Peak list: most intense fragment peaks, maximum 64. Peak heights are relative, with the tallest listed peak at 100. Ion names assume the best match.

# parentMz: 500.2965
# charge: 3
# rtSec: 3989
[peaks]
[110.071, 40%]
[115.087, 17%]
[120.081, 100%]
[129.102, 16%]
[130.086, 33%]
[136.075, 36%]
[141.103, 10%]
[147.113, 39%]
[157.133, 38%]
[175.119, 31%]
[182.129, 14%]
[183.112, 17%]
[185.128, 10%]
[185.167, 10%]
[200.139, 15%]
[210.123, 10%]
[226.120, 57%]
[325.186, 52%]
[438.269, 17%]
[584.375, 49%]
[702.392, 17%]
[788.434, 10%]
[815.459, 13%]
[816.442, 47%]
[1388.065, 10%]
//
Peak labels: y1 (147.11), y5 (584.38), b6 (702.39), b7 (816.44), y1-H2O (129.10), y1-NH3 (130.09), int. PQ (226.12), int. VPQ (325.19), int. PQVI (438.27), Imm-F (120.08)
Proposed peptide: VREFLGNVPQVIK, probability 0.90
PTMs: none
Elemental formula: C69H115N19O18
Monoisotopic mass: 1497.8667 Da
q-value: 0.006
Residues the ladder does not order: V1-G6, P9-I12

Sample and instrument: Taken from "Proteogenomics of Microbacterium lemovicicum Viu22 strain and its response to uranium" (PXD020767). The sample was prepared from Microbacterium sp. LEw-1055. Sample conditions: strain: Viu22. Digestion: trypsin. MS/MS acquired on Q Exactive HF.